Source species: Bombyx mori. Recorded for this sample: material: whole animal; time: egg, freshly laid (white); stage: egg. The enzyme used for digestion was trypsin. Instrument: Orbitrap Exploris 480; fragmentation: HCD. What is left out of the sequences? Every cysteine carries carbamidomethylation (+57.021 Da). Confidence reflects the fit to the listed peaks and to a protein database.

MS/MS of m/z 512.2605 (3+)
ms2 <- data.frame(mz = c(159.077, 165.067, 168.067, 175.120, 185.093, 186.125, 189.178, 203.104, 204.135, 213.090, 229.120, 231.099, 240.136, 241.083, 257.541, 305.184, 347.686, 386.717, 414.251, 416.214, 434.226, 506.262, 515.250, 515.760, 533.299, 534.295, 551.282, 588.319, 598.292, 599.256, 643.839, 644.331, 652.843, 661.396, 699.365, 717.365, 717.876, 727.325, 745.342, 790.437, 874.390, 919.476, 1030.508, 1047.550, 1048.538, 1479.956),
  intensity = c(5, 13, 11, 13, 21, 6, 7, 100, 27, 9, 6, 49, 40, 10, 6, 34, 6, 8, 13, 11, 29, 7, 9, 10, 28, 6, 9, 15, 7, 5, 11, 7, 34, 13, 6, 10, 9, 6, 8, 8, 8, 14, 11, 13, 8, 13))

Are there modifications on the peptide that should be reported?
None to report.

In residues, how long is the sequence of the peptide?
13 residues in total.

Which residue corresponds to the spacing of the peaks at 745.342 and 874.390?
Subtraction gives 129.048, which matches the residue mass of glutamate (E) (129.043).

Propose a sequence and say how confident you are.
TEEKQEEKVETGK, probability 99%

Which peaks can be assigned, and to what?
mz,ion
204.135,y2
305.184,y3
434.226,y4
533.299,y5
661.396,y6
790.437,y7
919.476,y8
1047.550,y9
588.319,y10++
652.843,y11++
717.365,y12++
231.099,b2
745.342,b6
874.390,b7
551.282,b9++
186.125,y2-H2O
416.214,y4-H2O
386.717,y7-H2O++
1030.508,y9-NH3
515.760,y9-NH3++
643.839,y11-H2O++
644.331,y11-NH3++
213.090,b2-H2O
598.292,b5-H2O
727.325,b6-H2O
203.104,a2
506.262,p-H2O+++
159.077,internal TG
229.120,internal VE
515.250,internal EEKQ

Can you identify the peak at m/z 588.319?
What appears at m/z 588.319 is y10++, namely the last 10 residues (KQEEKVETGK), charge 2+.

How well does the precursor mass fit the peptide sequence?
Referenced to the computed m/z of 512.2580, the error is +4.8 ppm.

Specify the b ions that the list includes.
b2, b6, b7 and b9.

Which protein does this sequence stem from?
RRM domain-containing protein (A0A8R1WIA4), residues 77 to 89; number of other genes with the same peptide: 2.